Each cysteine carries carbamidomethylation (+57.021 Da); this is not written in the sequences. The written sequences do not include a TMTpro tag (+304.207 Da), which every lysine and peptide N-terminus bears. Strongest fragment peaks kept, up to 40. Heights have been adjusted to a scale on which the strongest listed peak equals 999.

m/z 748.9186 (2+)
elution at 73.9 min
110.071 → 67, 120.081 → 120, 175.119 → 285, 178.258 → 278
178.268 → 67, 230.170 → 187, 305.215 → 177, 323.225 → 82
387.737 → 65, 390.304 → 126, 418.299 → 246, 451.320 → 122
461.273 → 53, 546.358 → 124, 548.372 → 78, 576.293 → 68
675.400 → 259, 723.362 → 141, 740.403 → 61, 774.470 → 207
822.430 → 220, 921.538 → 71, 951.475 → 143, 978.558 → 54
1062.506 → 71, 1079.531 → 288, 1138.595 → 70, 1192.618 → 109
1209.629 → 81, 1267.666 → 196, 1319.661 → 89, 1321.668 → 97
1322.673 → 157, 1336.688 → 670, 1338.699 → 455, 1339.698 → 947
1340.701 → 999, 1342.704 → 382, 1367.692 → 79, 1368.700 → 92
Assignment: LQEVFGCAIR, 0.99
Calculated monoisotopic mass: 1495.8142 Da; Cleavages seen: 9 of 9
Peak annotations:
mz,ion
120.08,F immonium
175.12,y1
305.22,tag ion
390.30,a1
418.30,b1
546.36,b2
576.29,y5
675.40,b3
723.36,y6
740.40,precursor-NH3(2+)
774.47,b4
822.43,y7
921.54,b5
951.48,y8
978.56,b6
1062.51,y9-NH3
1079.53,y9
1138.60,b7
1209.63,b8

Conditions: Sample from Mus musculus. Sample conditions: material: heart. The peptides come from proteins digested with trypsin. MS2 spectra: HCD, acquired on Orbitrap Fusion Lumos.